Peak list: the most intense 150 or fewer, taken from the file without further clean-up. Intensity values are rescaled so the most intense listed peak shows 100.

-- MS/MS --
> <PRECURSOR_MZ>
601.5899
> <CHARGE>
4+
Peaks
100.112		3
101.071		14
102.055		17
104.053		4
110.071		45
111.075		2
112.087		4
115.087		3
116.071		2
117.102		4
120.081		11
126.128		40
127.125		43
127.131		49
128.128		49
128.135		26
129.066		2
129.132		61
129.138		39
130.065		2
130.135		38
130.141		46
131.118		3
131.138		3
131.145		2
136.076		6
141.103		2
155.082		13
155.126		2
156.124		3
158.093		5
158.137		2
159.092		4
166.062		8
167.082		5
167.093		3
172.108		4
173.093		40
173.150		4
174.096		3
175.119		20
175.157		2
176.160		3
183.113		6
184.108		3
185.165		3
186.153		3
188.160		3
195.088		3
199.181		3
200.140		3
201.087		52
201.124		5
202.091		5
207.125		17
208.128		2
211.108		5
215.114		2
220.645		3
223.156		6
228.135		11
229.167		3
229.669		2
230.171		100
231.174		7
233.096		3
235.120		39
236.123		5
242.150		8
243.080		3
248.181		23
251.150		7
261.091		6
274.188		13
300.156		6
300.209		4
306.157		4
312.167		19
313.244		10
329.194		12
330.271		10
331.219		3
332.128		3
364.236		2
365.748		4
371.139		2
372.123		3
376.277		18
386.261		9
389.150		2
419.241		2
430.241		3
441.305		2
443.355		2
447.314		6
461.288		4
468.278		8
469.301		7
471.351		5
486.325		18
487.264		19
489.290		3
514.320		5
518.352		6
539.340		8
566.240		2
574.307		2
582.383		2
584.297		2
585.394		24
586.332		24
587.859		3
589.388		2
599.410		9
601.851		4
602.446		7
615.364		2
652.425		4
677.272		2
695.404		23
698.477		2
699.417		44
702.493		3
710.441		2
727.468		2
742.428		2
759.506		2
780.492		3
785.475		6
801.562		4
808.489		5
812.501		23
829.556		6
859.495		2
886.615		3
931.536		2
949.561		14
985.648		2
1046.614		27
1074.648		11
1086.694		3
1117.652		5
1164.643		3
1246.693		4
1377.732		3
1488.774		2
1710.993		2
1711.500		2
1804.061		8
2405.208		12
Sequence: AEVQK[+229.1629]LQMEAPHIIVGTPGR [99%]
Molecular formula: C103[13C]4H180N29[15N]O30S; Calculated mass: 2402.3307 Da; Cleavages seen: 15 of 19; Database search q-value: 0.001; Protein match: Eukaryotic initiation factor 4A-I (EIF4A1, P60842); Location: 142-161; Protein's organism: Homo sapiens; Observed mass: 2402.330 Da
Marked peaks: 175.119 is y1 | 329.194 is y3 | 430.241 is y4 | 487.264 is y5 | 586.332 is y6 | 699.417 is y7 | 812.501 is y8 | 949.561 is y9 | 1046.614 is y10 | 1117.652 is y11 | 1246.693 is y12 | 1377.732 is y13 | 201.087 is b2 | 300.156 is b3 | 785.475 is b5 | 158.093 is y1-NH3 | 215.114 is y2-NH3 | 312.167 is y3-NH3 | 1488.774 is y14-NH3 | 173.093 is a2 | 306.157 is int APH | 332.128 is int MEA | 364.236 is int HII | 371.139 is int QME-H2O | 389.150 is int QME | 419.241 is int APHI | 461.288 is int PHII | 585.394 is int VQK[+229.1629] | 599.410 is int QK[+229.1629]L | 698.477 is int VQK[+229.1629]L | 727.468 is int QK[+229.1629]LQ | 101.071 is immonium Q | 102.055 is immonium E | 104.053 is immonium M | 110.071 is immonium H | 112.087 is immonium R-NH3 | 230.171 is intact tag | 126.128 is tag reporter | 127.125 is tag reporter | 127.131 is tag reporter | 128.128 is tag reporter | 128.135 is tag reporter | 129.132 is tag reporter | 129.138 is tag reporter | 130.135 is tag reporter | 130.141 is tag reporter | 131.138 is tag reporter | 131.145 is tag reporter | 111.075 is immonium H iso1 | 174.096 is a2 iso1 | 202.091 is b2 iso1 | 231.174 is intact tag iso1

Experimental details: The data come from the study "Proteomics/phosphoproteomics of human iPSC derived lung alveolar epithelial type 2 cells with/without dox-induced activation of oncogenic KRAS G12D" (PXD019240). The sample was sourced from Homo sapiens. Sample details: strain: iPSC line with NKX2-1 GFP and SFTPC tdTomato reporters; material: iPSC-derived alveolar epithelial type 2 cells; genotype: doxycycline-inducible KRAS G12D in AAVS1; extract: whole proteome; tmt mix: doxycycline vs vehicle. Digestion was done with trypsin. Acquired on Q Exactive HF-X. The peak lists were processed by MaxQuant, which moves fragments of known charge to their 1+ m/z.